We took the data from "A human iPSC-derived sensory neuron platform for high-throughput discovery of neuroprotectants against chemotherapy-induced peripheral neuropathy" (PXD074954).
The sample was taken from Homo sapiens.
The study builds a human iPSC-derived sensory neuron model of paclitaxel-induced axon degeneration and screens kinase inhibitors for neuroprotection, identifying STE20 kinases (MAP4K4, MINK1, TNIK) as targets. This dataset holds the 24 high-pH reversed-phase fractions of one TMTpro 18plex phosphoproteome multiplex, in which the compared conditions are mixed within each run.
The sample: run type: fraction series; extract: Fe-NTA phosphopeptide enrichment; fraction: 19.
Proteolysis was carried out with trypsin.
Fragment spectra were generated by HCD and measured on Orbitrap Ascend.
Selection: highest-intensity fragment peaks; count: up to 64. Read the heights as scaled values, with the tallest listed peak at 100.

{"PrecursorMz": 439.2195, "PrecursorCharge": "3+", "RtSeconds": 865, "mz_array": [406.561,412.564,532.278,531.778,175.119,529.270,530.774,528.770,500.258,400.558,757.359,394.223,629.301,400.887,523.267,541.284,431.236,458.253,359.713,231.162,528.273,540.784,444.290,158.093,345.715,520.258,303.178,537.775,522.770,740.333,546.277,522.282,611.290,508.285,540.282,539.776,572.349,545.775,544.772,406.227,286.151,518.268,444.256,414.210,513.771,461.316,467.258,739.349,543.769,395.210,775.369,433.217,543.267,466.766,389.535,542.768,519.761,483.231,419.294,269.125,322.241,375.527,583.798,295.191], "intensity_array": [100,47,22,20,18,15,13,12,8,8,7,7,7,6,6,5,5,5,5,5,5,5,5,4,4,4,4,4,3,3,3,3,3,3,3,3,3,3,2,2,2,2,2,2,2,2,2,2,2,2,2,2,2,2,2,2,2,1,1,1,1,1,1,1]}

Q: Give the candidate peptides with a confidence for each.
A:
1. (+304.21)-RQES(+79.97)QQR: 0.99

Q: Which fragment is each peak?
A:
175.119 y1
303.178 y2
431.236 y3
461.316 b1
231.162 b1^2
295.191 b2^2
359.713 b3^2
158.093 y1-NH3
286.151 y2-NH3
414.210 y3-NH3
500.258 y4-H3PO4
629.301 y5-H3PO4
757.359 y6-H3PO4
572.349 b2-NH3
394.223 b4-H3PO4^2
458.253 b5-H3PO4^2
522.282 b6-H3PO4^2
406.561 prec-H3PO4^3
433.217 prec-H2O^3

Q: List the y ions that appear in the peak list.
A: y1, y2 and y3.

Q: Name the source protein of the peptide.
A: Serine/threonine-protein kinase 4 (STK4, Q13043), residues 304 to 310.